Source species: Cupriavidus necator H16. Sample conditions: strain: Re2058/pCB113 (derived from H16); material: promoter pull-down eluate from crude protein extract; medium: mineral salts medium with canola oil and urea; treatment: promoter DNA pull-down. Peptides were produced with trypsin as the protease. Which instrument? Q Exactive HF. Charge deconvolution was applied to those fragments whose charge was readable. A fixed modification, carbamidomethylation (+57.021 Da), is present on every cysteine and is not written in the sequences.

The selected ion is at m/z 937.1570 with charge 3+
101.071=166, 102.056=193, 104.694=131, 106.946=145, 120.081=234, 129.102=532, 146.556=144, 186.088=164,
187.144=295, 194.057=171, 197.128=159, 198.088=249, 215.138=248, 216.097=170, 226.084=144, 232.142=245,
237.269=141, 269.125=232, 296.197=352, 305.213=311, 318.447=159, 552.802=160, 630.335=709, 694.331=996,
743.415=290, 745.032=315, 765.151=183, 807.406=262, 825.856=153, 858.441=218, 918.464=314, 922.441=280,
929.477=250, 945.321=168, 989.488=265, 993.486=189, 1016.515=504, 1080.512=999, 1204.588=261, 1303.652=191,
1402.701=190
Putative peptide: KFNEAASGLANTVVLTISADLPFAM(ox)GR (prob. 90%)
Mods: oxidation on M25 | Chemical formula: C124H201N33O39S | Theoretical neutral mass: 2808.4480 Da | Backbone bonds with an ion: 10 of 26 | From protein: Thiol peroxidase (tpx, Q0K6X1) | Organism: Cupriavidus necator | Observed mass: 2808.449 Da | Order not fixed by the main ion series: K1-L9, N11-T12, V14-I17, P22-M25, G26-R27
Ion assignments: 1080.512: y10, 694.331: y6, 630.335: y6-CH4SO, 1016.515: y10-CH4SO, 918.464: b9, 743.415: y7-CH4SO, 922.441: y8, 989.488: b10, 807.406: y7, 1204.588: b12, 929.477: y9-CH4SO, 198.088: internal-ASG-H2O, 232.142: y2, 120.081: imm(F), 858.441: y8-CH4SO, 1303.652: b13, 993.486: y9, 216.097: internal-ASG